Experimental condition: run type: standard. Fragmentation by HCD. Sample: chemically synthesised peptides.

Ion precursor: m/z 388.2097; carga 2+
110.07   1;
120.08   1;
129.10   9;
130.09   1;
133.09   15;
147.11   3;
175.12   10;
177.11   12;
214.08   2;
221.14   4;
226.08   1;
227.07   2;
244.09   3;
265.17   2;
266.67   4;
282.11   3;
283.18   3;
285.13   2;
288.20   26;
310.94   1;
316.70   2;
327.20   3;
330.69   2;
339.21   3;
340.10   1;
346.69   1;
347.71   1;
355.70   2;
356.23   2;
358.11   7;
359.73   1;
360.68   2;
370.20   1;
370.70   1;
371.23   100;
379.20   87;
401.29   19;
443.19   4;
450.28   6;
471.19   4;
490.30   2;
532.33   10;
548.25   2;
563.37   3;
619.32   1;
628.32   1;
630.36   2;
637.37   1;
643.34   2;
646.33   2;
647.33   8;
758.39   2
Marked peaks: y(1) at 175.12; y(2) at 288.20; y(3) at 401.29; y(4) at 532.33; y(4)++ at 266.67; b(2) at 244.09; b(2)-H2O at 226.08; b(2)-NH3 at 227.07; b(3)-NH3 at 358.11; b(4)-NH3 at 471.19; parent-H2O++ at 379.20
Candidate: QDMLLR (90%)
Mods: none | Molecular formula: C32H58N10O10S | Theoretical neutral mass: 774.4058 Da | Bonds covered: 4 of 5 | Observed mass: 774.405 Da | Order not fixed by the main ion series: Q1-D2